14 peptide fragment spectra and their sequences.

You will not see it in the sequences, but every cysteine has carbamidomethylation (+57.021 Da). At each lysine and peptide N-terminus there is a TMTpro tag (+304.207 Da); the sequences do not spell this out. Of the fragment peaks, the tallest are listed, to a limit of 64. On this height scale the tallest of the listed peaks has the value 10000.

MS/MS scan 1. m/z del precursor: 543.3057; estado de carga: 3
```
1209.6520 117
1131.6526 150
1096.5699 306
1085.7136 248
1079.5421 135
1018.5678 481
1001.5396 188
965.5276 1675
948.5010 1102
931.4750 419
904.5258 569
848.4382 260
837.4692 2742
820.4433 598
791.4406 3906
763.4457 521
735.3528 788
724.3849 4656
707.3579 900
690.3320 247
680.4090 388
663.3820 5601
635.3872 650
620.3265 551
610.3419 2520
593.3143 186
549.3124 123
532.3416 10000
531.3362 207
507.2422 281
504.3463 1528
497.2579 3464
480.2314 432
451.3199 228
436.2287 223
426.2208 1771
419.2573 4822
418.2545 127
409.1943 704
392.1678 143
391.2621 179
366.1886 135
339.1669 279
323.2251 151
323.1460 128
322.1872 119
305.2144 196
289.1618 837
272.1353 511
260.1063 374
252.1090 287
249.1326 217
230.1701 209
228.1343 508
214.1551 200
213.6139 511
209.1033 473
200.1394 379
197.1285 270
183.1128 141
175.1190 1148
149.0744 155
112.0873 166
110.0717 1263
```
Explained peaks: 175.1190 -> y1 +R, 289.1618 -> y2 +N, 426.2208 -> y3 +H, 213.6139 -> y3++, 497.2579 -> y4 +A, 249.1326 -> y4++, 610.3419 -> y5 +L, 724.3849 -> y6 +N, 837.4692 -> y7 +L, 965.5276 -> y8 +Q, 1096.5699 -> y9 +M, 1209.6520 -> y10 +L, 419.2573 -> b1 +N, 532.3416 -> b2 +L, 663.3820 -> b3 +M, 791.4406 -> b4 +Q, 904.5258 -> b5 +L, 1018.5678 -> b6 +N, 1131.6526 -> b7 +L, 272.1353 -> y2-NH3, 409.1943 -> y3-NH3, 480.2314 -> y4-NH3, 593.3143 -> y5-NH3, 707.3579 -> y6-NH3, 820.4433 -> y7-NH3, 948.5010 -> y8-NH3, 1079.5421 -> y9-NH3, 1001.5396 -> b6-NH3, 391.2621 -> a1, 504.3463 -> a2, 635.3872 -> a3, 763.4457 -> a4, 200.1394 -> LN-CO internal, 209.1033 -> AH internal, 228.1343 -> LN internal, 252.1090 -> HN internal, 260.1063 -> MQ internal, 322.1872 -> LAH internal, 323.1460 -> AHN internal, 436.2287 -> NLAH internal, 110.0717 -> imm(H), 112.0873 -> imm(R-NH3), 305.2144 -> intact tag
Call: NLMQLNLAHNR (near certain, 99%)

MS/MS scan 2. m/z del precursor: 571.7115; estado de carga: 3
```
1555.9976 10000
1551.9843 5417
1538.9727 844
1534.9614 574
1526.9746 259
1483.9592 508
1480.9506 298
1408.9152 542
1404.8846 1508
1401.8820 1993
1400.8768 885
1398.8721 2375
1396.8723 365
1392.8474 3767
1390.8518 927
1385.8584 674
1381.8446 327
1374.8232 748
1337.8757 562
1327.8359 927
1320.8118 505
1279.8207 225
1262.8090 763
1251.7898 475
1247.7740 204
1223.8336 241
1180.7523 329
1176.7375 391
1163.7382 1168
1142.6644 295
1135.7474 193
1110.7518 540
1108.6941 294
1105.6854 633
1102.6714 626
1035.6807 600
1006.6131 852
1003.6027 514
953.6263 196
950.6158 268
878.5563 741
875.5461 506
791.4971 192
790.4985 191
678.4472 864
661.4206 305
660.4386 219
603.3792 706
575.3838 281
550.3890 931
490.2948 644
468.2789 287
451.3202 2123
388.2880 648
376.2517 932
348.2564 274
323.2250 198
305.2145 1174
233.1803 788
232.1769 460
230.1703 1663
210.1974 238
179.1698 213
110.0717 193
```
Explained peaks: 451.3202 -> y1 +K, 550.3890 -> y2 +V, 678.4472 -> y3 +Q, 1110.7518 -> y4 +K, 1223.8336 -> y5 +L, 1337.8757 -> y6 +N, 376.2517 -> b1 +A, 490.2948 -> b2 +N, 603.3792 -> b3 +L, 1035.6807 -> b4 +K, 1163.7382 -> b5 +Q, 1262.8090 -> b6 +V, 660.4386 -> y3-H2O, 661.4206 -> y3-NH3, 348.2564 -> a1, 575.3838 -> a3, 1135.7474 -> a5, 305.2145 -> intact tag
Call: ANLKQVK (near certain, 99%)

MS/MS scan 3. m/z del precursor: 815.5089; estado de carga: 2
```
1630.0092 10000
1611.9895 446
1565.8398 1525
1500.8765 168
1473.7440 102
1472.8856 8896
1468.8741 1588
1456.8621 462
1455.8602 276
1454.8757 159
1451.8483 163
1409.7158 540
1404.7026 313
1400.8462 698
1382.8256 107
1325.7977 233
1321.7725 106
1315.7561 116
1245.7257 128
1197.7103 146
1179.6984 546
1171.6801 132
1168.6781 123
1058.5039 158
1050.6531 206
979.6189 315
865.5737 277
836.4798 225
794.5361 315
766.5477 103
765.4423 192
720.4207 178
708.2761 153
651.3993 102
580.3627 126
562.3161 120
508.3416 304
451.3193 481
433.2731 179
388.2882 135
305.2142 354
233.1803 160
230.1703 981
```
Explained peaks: 451.3193 -> y1 +K, 580.3627 -> y2 +E, 651.3993 -> y3 +A, 765.4423 -> y4 +N, 836.4798 -> y5 +A, 794.5361 -> b2 +GK, 865.5737 -> b3 +A, 979.6189 -> b4 +N, 1050.6531 -> b5 +A, 1179.6984 -> b6 +E, 766.5477 -> a2, 1630.0092 -> parent, 305.2142 -> intact tag
Call: GKANAEK (very likely, 90%)

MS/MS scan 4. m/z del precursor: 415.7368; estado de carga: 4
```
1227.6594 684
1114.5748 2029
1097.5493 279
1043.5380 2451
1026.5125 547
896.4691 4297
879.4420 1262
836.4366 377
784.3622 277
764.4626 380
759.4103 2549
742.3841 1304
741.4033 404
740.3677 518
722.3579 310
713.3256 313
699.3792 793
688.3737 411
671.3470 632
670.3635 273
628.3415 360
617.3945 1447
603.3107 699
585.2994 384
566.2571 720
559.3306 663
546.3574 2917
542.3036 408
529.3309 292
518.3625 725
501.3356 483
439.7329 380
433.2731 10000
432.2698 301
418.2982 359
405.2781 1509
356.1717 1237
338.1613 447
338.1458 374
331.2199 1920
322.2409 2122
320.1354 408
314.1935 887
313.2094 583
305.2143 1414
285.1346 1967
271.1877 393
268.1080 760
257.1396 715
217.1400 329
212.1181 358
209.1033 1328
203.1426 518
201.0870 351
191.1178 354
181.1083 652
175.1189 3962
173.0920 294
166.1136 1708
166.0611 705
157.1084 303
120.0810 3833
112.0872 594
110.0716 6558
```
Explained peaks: 175.1189 -> y1 +R, 331.2199 -> y2 +R, 166.1136 -> y2++, 559.3306 -> y4 +LD, 688.3737 -> y5 +E, 759.4103 -> y6 +A, 896.4691 -> y7 +H, 1043.5380 -> y8 +F, 1114.5748 -> y9 +A, 1227.6594 -> y10 +I, 433.2731 -> b1 +Q, 546.3574 -> b2 +I, 617.3945 -> b3 +A, 764.4626 -> b4 +F, 157.1084 -> y1-H2O, 313.2094 -> y2-H2O, 314.1935 -> y2-NH3, 542.3036 -> y4-NH3, 670.3635 -> y5-H2O, 671.3470 -> y5-NH3, 741.4033 -> y6-H2O, 742.3841 -> y6-NH3, 879.4420 -> y7-NH3, 439.7329 -> y7-H2O++, 1026.5125 -> y8-NH3, 1097.5493 -> y9-NH3, 529.3309 -> b2-NH3, 405.2781 -> a1, 518.3625 -> a2, 173.0920 -> AE-CO internal, 181.1083 -> HA-CO internal, 201.0870 -> AE internal, 209.1033 -> HA internal, 257.1396 -> FH-CO internal, 285.1346 -> FH internal, 320.1354 -> HAE-H2O internal, 338.1458 -> HAE internal, 356.1717 -> AFH internal, 110.0716 -> imm(H), 112.0872 -> imm(R-NH3), 120.0810 -> imm(F), 305.2143 -> intact tag
Call: QIAFHAELDRR (near certain, 99%)

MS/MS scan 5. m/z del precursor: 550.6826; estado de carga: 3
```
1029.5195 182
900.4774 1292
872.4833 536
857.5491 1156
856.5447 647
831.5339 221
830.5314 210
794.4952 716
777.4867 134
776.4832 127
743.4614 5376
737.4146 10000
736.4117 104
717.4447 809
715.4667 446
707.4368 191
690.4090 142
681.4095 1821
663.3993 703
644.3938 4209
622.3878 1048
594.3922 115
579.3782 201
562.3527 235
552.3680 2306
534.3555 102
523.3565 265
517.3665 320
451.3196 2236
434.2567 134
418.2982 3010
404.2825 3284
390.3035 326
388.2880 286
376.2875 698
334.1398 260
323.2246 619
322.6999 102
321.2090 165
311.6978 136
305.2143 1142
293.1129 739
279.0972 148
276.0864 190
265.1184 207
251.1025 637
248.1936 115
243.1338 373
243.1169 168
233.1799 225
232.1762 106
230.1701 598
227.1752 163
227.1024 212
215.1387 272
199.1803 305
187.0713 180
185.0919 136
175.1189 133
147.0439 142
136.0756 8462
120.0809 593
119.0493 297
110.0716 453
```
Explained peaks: 451.3196 -> y1 +K, 552.3680 -> y2 +T, 681.4095 -> y3 +E, 794.4952 -> y4 +L, 418.2982 -> b1 +L, 644.3938 -> b3 +PE, 743.4614 -> b4 +V, 856.5447 -> b5 +L, 534.3555 -> y2-H2O, 663.3993 -> y3-H2O, 776.4832 -> y4-H2O, 390.3035 -> a1, 715.4667 -> a4, 305.2143 -> intact tag
Call: LPEVLLETK (near certain, 99%)

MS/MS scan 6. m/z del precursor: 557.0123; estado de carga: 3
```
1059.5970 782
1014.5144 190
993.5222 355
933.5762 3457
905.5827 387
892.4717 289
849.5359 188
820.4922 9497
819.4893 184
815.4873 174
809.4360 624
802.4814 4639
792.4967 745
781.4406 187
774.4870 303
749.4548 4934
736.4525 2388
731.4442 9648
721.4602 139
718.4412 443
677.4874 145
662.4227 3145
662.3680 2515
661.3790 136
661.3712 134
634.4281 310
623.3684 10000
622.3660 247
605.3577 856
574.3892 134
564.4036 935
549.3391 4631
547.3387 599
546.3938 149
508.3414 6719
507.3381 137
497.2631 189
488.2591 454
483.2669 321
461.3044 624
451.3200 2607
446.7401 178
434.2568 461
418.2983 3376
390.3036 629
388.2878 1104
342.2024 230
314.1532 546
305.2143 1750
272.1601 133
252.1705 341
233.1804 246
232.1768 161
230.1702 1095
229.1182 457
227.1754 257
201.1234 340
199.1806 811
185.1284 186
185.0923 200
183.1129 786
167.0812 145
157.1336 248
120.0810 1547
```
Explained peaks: 451.3200 -> y1 +K, 508.3414 -> y2 +G, 623.3684 -> y3 +D, 736.4525 -> y4 +I, 849.5359 -> y5 +L, 418.2983 -> b1 +I, 549.3391 -> b2 +M, 662.4227 -> b3 +L, 749.4548 -> b4 +S, 820.4922 -> b5 +A, 933.5762 -> b6 +L, 605.3577 -> y3-H2O, 718.4412 -> y4-H2O, 731.4442 -> b4-H2O, 802.4814 -> b5-H2O, 390.3036 -> a1, 634.4281 -> a3, 721.4602 -> a4, 792.4967 -> a5, 905.5827 -> a6, 157.1336 -> AL-CO internal, 183.1129 -> LS-H2O internal, 185.1284 -> AL internal, 199.1806 -> LI-CO internal, 201.1234 -> LS internal, 227.1754 -> LI internal, 229.1182 -> ID internal, 272.1601 -> LSA internal, 342.2024 -> LID internal, 305.2143 -> intact tag
Call: IMLSALIDGK (near certain, 99%)

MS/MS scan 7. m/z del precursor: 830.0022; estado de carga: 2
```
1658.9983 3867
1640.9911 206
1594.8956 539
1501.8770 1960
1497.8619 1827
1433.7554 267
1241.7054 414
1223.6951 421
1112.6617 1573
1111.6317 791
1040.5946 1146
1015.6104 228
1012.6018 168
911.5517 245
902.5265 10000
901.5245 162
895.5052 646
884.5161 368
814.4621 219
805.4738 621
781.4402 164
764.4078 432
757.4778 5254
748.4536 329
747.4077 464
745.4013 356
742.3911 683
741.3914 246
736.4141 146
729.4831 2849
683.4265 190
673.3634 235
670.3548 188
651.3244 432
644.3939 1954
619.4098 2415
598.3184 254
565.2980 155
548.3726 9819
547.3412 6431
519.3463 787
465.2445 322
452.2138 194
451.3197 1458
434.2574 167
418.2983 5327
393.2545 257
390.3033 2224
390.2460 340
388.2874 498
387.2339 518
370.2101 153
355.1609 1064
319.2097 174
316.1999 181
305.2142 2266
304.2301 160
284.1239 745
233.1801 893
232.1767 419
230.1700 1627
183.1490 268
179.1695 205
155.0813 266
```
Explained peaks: 451.3197 -> y1 +K, 548.3726 -> y2 +P, 619.4098 -> y3 +A, 748.4536 -> y4 +E, 805.4738 -> y5 +G, 902.5265 -> y6 +P, 1015.6104 -> y7 +I, 1112.6617 -> y8 +P, 1241.7054 -> y9 +E, 418.2983 -> b1 +I, 547.3412 -> b2 +E, 644.3939 -> b3 +P, 757.4778 -> b4 +I, 911.5517 -> b6 +PG, 1040.5946 -> b7 +E, 1111.6317 -> b8 +A, 884.5161 -> y6-H2O, 1223.6951 -> y9-H2O, 390.3033 -> a1, 519.3463 -> a2, 729.4831 -> a4, 1012.6018 -> a7, 1658.9983 -> parent, 155.0813 -> PG internal, 284.1239 -> PGE internal, 355.1609 -> PGEA internal, 452.2138 -> PGEAP internal, 565.2980 -> PIPGEA internal, 305.2142 -> intact tag
Call: IEPIPGEAPK (near certain, 99%)

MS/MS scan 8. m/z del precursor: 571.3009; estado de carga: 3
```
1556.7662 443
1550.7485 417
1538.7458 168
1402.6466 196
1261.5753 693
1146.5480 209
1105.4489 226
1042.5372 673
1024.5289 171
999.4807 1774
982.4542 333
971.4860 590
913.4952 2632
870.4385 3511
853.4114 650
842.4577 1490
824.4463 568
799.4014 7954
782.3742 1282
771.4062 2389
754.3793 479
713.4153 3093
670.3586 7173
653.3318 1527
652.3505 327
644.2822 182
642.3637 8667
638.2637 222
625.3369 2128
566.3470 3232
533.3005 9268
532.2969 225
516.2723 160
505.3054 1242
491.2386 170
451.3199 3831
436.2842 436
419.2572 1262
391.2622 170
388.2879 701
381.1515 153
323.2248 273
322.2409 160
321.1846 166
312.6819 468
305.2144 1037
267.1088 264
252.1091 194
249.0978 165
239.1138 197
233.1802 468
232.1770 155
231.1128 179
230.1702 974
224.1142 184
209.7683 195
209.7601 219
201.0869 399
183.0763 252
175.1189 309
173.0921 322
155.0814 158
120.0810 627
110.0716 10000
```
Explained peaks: 451.3199 -> y1 +K, 566.3470 -> y2 +D, 713.4153 -> y3 +F, 842.4577 -> y4 +E, 913.4952 -> y5 +A, 1042.5372 -> y6 +E, 419.2572 -> b1 +N, 533.3005 -> b2 +N, 670.3586 -> b3 +H, 799.4014 -> b4 +E, 870.4385 -> b5 +A, 999.4807 -> b6 +E, 1146.5480 -> b7 +F, 1261.5753 -> b8 +D, 824.4463 -> y4-H2O, 1024.5289 -> y6-H2O, 516.2723 -> b2-NH3, 652.3505 -> b3-H2O, 653.3318 -> b3-NH3, 782.3742 -> b4-NH3, 853.4114 -> b5-NH3, 982.4542 -> b6-NH3, 491.2386 -> b6-H2O++, 391.2622 -> a1, 505.3054 -> a2, 642.3637 -> a3, 771.4062 -> a4, 971.4860 -> a6, 173.0921 -> EA-CO internal, 183.0763 -> EA-H2O internal, 201.0869 -> EA internal, 224.1142 -> NH-CO internal, 239.1138 -> HE-CO internal, 249.0978 -> HE-H2O internal, 252.1091 -> NH internal, 267.1088 -> HE internal, 381.1515 -> NHE internal, 110.0716 -> imm(H), 120.0810 -> imm(F), 305.2144 -> intact tag
Call: NNHEAEFDK (near certain, 99%)

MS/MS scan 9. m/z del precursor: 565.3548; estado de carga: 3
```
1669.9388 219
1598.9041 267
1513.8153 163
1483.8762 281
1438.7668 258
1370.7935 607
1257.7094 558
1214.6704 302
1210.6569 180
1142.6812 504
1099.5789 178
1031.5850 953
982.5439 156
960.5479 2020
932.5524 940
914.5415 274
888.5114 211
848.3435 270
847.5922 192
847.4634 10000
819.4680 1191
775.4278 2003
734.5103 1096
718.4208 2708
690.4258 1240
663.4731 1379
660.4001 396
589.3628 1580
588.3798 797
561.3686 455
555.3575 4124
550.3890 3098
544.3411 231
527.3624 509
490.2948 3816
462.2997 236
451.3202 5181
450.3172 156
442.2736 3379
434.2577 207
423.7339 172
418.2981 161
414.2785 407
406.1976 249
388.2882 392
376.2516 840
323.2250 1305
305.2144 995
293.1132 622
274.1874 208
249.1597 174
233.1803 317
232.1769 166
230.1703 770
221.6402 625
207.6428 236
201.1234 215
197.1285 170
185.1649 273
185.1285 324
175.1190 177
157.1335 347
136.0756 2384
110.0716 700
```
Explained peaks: 451.3202 -> y1 +K, 550.3890 -> y2 +V, 663.4731 -> y3 +L, 734.5103 -> y4 +A, 847.5922 -> y5 +I, 442.2736 -> b1 +H, 221.6402 -> b1++, 555.3575 -> b2 +L, 718.4208 -> b3 +Y, 847.4634 -> b4 +E, 960.5479 -> b5 +I, 1031.5850 -> b6 +A, 414.2785 -> a1, 527.3624 -> a2, 690.4258 -> a3, 819.4680 -> a4, 932.5524 -> a5, 157.1335 -> IA-CO internal, 185.1285 -> IA internal, 293.1132 -> YE internal, 406.1976 -> LYE internal, 110.0716 -> imm(H), 136.0756 -> imm(Y), 305.2144 -> intact tag
Call: HLYEIALVK (near certain, 99%)

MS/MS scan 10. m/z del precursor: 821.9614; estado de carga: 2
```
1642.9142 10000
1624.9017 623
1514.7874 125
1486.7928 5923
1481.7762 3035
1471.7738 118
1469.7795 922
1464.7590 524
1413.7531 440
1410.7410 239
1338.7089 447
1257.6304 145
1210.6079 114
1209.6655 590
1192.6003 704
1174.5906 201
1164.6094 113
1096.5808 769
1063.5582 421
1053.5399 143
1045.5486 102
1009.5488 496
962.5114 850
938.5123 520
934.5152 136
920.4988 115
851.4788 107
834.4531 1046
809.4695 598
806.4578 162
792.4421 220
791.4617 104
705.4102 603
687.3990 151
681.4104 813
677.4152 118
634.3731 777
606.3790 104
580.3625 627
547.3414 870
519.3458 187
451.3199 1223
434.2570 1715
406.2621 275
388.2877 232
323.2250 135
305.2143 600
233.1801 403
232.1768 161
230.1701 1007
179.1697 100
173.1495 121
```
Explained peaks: 451.3199 -> y1 +K, 580.3625 -> y2 +E, 681.4104 -> y3 +T, 809.4695 -> y4 +Q, 938.5123 -> y5 +E, 1009.5488 -> y6 +A, 1096.5808 -> y7 +S, 1209.6655 -> y8 +L, 434.2570 -> b1 +E, 547.3414 -> b2 +L, 634.3731 -> b3 +S, 705.4102 -> b4 +A, 834.4531 -> b5 +E, 962.5114 -> b6 +Q, 1063.5582 -> b7 +T, 1192.6003 -> b8 +E, 791.4617 -> y4-H2O, 792.4421 -> y4-NH3, 920.4988 -> y5-H2O, 687.3990 -> b4-H2O, 1045.5486 -> b7-H2O, 1174.5906 -> b8-H2O, 406.2621 -> a1, 519.3458 -> a2, 606.3790 -> a3, 677.4152 -> a4, 806.4578 -> a5, 934.5152 -> a6, 1164.6094 -> a8, 1642.9142 -> parent, 305.2143 -> intact tag
Call: ELSAEQTEK (near certain, 99%)

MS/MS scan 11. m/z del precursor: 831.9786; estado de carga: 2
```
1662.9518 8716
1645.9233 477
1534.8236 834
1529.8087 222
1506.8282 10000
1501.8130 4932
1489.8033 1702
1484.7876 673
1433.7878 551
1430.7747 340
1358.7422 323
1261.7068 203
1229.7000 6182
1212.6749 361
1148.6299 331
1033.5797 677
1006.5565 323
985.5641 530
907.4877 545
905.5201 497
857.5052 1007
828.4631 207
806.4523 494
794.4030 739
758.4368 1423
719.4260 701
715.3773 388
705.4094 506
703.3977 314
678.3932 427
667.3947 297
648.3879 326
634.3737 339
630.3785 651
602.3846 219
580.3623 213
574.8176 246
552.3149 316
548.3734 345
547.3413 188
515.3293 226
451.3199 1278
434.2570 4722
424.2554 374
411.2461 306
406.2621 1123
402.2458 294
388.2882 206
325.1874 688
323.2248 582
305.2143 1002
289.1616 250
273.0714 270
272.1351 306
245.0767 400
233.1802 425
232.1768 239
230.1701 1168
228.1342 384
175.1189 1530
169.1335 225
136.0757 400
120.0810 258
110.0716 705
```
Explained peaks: 175.1189 -> y1 +R, 289.1616 -> y2 +N, 402.2458 -> y3 +L, 515.3293 -> y4 +I, 678.3932 -> y5 +Y, 806.4523 -> y6 +Q, 905.5201 -> y7 +V, 1033.5797 -> y8 +Q, 1229.7000 -> y10 +PV, 434.2570 -> b1 +E, 630.3785 -> b3 +PV, 758.4368 -> b4 +Q, 857.5052 -> b5 +V, 985.5641 -> b6 +Q, 1148.6299 -> b7 +Y, 1261.7068 -> b8 +I, 272.1351 -> y2-NH3, 1212.6749 -> y10-NH3, 406.2621 -> a1, 602.3846 -> a3, 1662.9518 -> parent, 325.1874 -> PVQ internal, 424.2554 -> PVQV internal, 552.3149 -> PVQVQ internal, 715.3773 -> PVQVQY internal, 136.0757 -> imm(Y), 305.2143 -> intact tag
Call: EPVQVQYILNR (near certain, 99%)

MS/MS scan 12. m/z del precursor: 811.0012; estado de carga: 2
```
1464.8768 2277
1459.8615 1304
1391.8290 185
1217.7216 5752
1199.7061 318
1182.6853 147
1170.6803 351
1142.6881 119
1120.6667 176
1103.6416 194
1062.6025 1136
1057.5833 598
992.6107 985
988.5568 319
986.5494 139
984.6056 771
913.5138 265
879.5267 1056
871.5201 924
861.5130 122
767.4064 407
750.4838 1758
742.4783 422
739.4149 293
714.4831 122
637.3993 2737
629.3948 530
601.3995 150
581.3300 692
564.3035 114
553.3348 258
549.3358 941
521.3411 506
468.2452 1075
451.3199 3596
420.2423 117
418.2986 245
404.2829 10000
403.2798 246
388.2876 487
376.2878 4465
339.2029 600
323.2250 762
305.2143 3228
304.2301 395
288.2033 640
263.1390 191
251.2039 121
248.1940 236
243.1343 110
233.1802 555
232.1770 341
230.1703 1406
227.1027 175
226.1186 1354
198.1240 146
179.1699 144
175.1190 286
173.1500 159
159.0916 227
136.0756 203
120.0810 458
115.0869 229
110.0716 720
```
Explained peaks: 451.3199 -> y1 +K, 637.3993 -> y2 +W, 750.4838 -> y3 +L, 879.5267 -> y4 +E, 992.6107 -> y5 +L, 1120.6667 -> y6 +Q, 1217.7216 -> y7 +P, 404.2829 -> b1 +V, 629.3948 -> b3 +PQ, 742.4783 -> b4 +L, 871.5201 -> b5 +E, 984.6056 -> b6 +L, 1170.6803 -> b7 +W, 861.5130 -> y4-H2O, 1103.6416 -> y6-NH3, 1199.7061 -> y7-H2O, 376.2878 -> a1, 601.3995 -> a3, 714.4831 -> a4, 1142.6881 -> a7, 198.1240 -> PQ-CO internal, 226.1186 -> PQ internal, 243.1343 -> LE internal, 339.2029 -> PQL internal, 468.2452 -> PQLE internal, 581.3300 -> PQLEL internal, 767.4064 -> PQLELW internal, 159.0916 -> imm(W), 305.2143 -> intact tag
Call: VPQLELWK (near certain, 99%)

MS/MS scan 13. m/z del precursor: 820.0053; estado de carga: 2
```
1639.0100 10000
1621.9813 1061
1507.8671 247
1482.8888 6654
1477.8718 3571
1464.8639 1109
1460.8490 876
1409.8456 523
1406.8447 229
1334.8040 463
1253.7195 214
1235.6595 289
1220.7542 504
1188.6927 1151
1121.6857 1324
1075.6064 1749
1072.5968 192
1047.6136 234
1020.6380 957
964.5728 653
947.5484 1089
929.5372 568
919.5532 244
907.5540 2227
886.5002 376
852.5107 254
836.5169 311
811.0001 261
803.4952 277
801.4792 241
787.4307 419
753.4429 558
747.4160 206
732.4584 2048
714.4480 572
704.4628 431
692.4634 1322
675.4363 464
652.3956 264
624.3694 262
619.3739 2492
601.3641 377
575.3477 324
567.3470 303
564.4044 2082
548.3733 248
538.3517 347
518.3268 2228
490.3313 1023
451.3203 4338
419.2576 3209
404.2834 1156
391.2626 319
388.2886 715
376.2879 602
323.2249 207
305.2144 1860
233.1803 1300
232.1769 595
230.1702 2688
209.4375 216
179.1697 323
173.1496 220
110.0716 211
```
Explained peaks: 451.3203 -> y1 +K, 564.4044 -> y2 +L, 692.4634 -> y3 +Q, 907.5540 -> y5 +SQ, 1020.6380 -> y6 +L, 1121.6857 -> y7 +T, 1220.7542 -> y8 +V, 419.2576 -> b1 +N, 518.3268 -> b2 +V, 619.3739 -> b3 +T, 732.4584 -> b4 +L, 947.5484 -> b6 +SQ, 1075.6064 -> b7 +Q, 1188.6927 -> b8 +L, 675.4363 -> y3-NH3, 803.4952 -> y4-NH3, 601.3641 -> b3-H2O, 714.4480 -> b4-H2O, 801.4792 -> b5-H2O, 929.5372 -> b6-H2O, 391.2626 -> a1, 490.3313 -> a2, 704.4628 -> a4, 919.5532 -> a6, 1047.6136 -> a7, 811.0001 -> parent-H2O++, 1639.0100 -> parent, 305.2144 -> intact tag
Call: NVTLSQQLK (near certain, 99%)

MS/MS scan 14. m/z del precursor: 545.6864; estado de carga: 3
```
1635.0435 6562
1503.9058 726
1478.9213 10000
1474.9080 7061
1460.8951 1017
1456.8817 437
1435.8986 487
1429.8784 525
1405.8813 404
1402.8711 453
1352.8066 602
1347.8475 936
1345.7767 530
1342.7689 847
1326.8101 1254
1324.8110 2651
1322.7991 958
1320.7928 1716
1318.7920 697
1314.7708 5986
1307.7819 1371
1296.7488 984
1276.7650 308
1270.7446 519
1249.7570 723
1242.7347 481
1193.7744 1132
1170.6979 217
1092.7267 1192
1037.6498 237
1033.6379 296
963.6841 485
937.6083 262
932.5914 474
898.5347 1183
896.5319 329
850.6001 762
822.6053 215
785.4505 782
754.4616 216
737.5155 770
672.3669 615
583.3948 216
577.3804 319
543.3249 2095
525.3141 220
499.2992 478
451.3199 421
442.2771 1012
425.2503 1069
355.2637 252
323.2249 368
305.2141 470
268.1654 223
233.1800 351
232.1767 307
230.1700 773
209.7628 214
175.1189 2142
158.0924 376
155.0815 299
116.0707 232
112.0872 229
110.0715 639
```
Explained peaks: 175.1189 -> y1 +R, 442.2771 -> y4 +PGL, 543.3249 -> y5 +T, 672.3669 -> y6 +E, 785.4505 -> y7 +I, 898.5347 -> y8 +I, 737.5155 -> b1 +K, 850.6001 -> b2 +I, 963.6841 -> b3 +I, 1092.7267 -> b4 +E, 1193.7744 -> b5 +T, 1347.8475 -> b7 +PG, 158.0924 -> y1-NH3, 425.2503 -> y4-NH3, 525.3141 -> y5-H2O, 822.6053 -> a2, 1635.0435 -> parent, 268.1654 -> PGL internal, 112.0872 -> imm(R-NH3), 305.2141 -> intact tag
Call: KIIETPGLR (near certain, 99%)

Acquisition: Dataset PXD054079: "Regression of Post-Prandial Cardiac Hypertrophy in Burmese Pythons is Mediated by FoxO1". Organism: Python bivittatus. Digested with trypsin. Instrument: Q Exactive HF-X. The peak lists were processed by MaxQuant, which moves fragments of known charge to their 1+ m/z.